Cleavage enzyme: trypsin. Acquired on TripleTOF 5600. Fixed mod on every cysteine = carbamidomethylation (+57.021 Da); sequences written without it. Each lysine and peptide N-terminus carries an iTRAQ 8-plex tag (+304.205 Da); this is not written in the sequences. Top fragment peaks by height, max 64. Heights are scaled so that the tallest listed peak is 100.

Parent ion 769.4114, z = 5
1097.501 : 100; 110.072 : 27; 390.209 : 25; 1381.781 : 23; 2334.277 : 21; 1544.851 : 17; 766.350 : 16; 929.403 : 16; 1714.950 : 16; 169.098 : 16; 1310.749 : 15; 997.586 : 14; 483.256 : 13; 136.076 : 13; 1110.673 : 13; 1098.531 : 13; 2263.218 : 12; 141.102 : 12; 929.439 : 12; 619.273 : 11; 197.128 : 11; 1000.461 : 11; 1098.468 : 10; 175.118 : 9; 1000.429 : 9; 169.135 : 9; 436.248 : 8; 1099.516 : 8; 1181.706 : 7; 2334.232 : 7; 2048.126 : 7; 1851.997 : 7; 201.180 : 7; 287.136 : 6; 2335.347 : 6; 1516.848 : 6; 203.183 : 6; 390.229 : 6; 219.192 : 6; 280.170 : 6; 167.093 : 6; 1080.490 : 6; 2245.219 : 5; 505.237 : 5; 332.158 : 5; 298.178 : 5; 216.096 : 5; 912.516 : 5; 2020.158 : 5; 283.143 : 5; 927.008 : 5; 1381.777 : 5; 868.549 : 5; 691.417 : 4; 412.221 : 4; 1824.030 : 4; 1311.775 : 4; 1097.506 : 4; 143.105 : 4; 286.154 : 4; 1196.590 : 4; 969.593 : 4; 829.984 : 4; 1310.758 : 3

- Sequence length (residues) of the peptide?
  It has 29 residues.

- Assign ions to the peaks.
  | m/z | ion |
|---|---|
| 175.118 | y1 +R |
| 390.209 | y3 +SQ |
| 505.237 | y4 +D |
| 619.273 | y5 +N |
| 766.350 | y6 +F |
| 929.403 | y7 +Y |
| 1000.461 | y8 +A |
| 1097.501 | y9 +P |
| 1196.590 | y10 +V |
| 436.248 | b1 +M |
| 868.549 | b2 +K |
| 997.586 | b3 +E |
| 1110.673 | b4 +I |
| 1181.706 | b5 +A |
| 1310.758 | b6 +E |
| 1381.781 | b7 +A |
| 1544.851 | b8 +Y |
| 1714.950 | b10 +LG |
| 1851.997 | b11 +H |
| 2048.126 | b13 +PV |
| 2263.218 | b15 +TN |
| 2334.277 | b16 +A |
| 286.154 | y2-NH3 |
| 1080.490 | y9-NH3 |
| 2245.219 | b15-H2O |
| 969.593 | a3 |
| 1516.848 | a8 |
| 1824.030 | a11 |
| 169.135 | internal PV-CO |
| 197.128 | internal PV |
| 216.096 | internal TN |
| 287.136 | internal TNA |
| 332.158 | internal PAY |
| 483.256 | internal PVTNA |
| 110.072 | Imm-H |
| 136.076 | Imm-Y |

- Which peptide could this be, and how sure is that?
  MKEIAEAYLGHPVTNAVITVPAYFNDSQR
Estimated confidence: 99%

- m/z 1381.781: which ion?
  m/z 1381.781 is labelled b7, which refers to the first 7 residues (MKEIAEA), charge 1+.

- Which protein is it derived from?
  Heat shock 70 kDa protein 1A (Hspa1a, Q61696), residues 127 to 155 (shared; other genes: 2).

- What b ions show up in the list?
  b1, b2, b3, b4, b5, b6, b7, b8, b10, b11, b13, b15 and b16.